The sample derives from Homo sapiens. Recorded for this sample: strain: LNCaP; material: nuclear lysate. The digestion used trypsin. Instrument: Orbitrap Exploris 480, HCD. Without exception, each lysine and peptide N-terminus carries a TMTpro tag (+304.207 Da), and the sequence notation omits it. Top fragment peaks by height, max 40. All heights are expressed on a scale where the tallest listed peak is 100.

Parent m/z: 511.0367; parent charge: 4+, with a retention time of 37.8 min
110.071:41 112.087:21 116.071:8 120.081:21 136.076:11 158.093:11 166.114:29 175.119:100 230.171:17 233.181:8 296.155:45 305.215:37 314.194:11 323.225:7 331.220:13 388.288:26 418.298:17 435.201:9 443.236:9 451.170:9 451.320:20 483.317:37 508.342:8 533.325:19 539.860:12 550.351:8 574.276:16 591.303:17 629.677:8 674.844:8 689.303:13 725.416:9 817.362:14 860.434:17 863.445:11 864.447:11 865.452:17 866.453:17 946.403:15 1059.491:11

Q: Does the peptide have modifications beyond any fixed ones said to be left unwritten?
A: No, none.

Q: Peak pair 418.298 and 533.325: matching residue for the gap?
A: Here the gap is 115.027, a match for aspartate (D) with its residue mass of 115.027.

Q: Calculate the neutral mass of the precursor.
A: By the relation M = (m/z − 1.00728) × 4, M is 2040.118 Da.

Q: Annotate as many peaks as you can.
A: 112.09 immonium R-NH3 | 158.09 y1-NH3 | 166.11 y2++ | 175.12 y1 | 296.16 y4++ | 305.22 tag ion | 314.19 y2-NH3 | 331.22 y2 | 418.30 b1 | 443.24 y3-NH3 | 483.32 b3++ | 533.33 b2 | 539.86 b4++ | 574.28 y4-NH3 | 591.30 y4 | 689.30 y5-NH3 | 817.36 y6-NH3 | 946.40 y7-NH3 | 1059.49 y8-NH3

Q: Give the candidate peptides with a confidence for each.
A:
- IDKLEQDMERR, high

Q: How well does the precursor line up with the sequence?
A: The calculated m/z equals 511.0394; accordingly, the error equals -5.2 ppm.

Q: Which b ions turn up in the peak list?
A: b1, b2, b3 and b4.

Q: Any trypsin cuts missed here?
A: 2 skipped, after K3 and R10.